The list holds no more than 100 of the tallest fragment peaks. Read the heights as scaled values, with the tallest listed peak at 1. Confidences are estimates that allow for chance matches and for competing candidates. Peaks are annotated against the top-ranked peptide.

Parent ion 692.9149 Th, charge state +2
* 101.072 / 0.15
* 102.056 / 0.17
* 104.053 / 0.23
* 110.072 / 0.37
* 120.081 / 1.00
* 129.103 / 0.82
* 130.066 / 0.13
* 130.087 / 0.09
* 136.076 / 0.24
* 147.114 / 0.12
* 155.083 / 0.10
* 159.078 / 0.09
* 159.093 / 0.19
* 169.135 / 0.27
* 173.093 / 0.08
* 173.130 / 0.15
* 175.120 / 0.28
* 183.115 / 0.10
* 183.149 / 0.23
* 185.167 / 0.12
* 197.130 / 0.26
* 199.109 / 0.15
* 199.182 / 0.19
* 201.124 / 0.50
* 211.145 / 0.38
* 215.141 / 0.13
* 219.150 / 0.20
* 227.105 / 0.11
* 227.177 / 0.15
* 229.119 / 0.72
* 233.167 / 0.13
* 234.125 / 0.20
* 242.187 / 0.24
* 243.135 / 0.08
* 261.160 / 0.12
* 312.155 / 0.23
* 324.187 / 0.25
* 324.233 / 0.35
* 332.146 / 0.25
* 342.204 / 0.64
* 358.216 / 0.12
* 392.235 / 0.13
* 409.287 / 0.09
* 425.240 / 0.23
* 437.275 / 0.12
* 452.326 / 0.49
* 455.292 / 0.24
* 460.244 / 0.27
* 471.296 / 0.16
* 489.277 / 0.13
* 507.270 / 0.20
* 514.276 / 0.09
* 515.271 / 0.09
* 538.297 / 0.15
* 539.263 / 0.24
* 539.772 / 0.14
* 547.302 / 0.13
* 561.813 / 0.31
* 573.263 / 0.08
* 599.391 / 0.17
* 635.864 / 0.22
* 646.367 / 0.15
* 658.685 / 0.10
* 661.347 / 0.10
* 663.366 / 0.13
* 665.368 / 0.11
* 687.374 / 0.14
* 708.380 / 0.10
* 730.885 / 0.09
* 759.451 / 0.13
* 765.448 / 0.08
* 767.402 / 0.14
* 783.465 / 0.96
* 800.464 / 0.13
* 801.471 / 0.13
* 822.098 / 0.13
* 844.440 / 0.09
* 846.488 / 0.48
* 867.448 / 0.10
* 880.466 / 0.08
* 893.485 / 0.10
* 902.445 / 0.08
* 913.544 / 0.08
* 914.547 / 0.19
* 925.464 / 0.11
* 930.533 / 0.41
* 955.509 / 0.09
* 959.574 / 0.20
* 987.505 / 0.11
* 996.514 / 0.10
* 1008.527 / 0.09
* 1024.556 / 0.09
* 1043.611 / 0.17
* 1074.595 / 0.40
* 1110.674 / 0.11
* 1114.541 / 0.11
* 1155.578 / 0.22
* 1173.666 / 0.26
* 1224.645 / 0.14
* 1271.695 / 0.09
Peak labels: 332.146 (y3), 460.244 (y4), 783.465 (y7), 392.235 (y7 2+), 930.533 (y8), 1043.611 (y9), 229.119 (b2), 342.204 (b3), 455.292 (b4), 765.448 (y7-H2O), 437.275 (b4-H2O), 102.056 (a1), 201.124 (a2), 358.216 (int LFP), 452.326 (int PLLK), 471.296 (int ILFP), 120.081 (immonium F)
Shortlist:
1) EVILFPLLKPES (98%)
Elemental formula: C67H109N13O18 | Calculated monoisotopic mass: 1383.8014 Da | Share of listed intensity explained: 31% | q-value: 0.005 | Source protein: Lysine--tRNA ligase (lysS, Q729H5) | Residues: 490-501 | Species: Nitratidesulfovibrio vulgaris | Order not shown by the fragments: E1-V2, P6-L8, P10-S12

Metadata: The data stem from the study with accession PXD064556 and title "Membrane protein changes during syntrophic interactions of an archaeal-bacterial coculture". Organisms in this study: Nitratidesulfovibrio vulgaris str. Hildenborough and Methanococcus maripaludis S2. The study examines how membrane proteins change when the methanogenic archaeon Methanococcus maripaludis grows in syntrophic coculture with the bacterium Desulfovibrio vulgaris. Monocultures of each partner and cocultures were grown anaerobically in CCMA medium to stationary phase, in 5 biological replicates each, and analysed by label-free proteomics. Sample details: material: whole cells; medium: CCMA medium, anaerobic, 37 °C; time: stationary phase. Digest: trypsin. How were the spectra acquired? On Orbitrap Exploris 480, using HCD.